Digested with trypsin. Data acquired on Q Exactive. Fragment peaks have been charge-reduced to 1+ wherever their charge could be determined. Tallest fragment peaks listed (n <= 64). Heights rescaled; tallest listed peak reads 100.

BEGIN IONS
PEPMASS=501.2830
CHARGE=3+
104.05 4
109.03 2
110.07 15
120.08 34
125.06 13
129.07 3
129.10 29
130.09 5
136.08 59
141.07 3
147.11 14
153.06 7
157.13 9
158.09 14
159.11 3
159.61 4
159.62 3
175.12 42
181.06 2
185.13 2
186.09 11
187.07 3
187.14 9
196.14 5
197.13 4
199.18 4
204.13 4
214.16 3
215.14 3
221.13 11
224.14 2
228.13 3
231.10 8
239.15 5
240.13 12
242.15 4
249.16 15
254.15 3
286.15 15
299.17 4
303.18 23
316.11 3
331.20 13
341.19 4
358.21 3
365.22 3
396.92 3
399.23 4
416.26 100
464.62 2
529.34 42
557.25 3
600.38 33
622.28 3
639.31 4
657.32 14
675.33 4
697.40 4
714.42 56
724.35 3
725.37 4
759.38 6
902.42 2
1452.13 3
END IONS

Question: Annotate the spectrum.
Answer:
175.12: y_1 +R
303.18: y_2 +Q
416.26: y_3 +L
529.34: y_4 +L
600.38: y_5 +A
714.42: y_6 +N
358.21: b_3 +QKT
675.33: b_6 +EST
158.09: y_1-NH3
286.15: y_2-NH3
399.23: y_3-NH3
697.40: y_6-NH3
239.15: b_2-H2O
240.13: b_2-NH3
120.08: b_2-H2O(2+)
657.32: b_6-H2O
157.13: internal-AL-CO
185.13: internal-AL
186.09: internal-NA
187.14: internal-TL-CO
197.13: internal-TL-H2O
214.16: internal-LQ-CO
215.14: internal-TL
228.13: internal-LN
231.10: internal-TE
242.15: internal-LQ
299.17: internal-LNA

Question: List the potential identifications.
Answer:
#1 QKTESTLNALLQR | 99%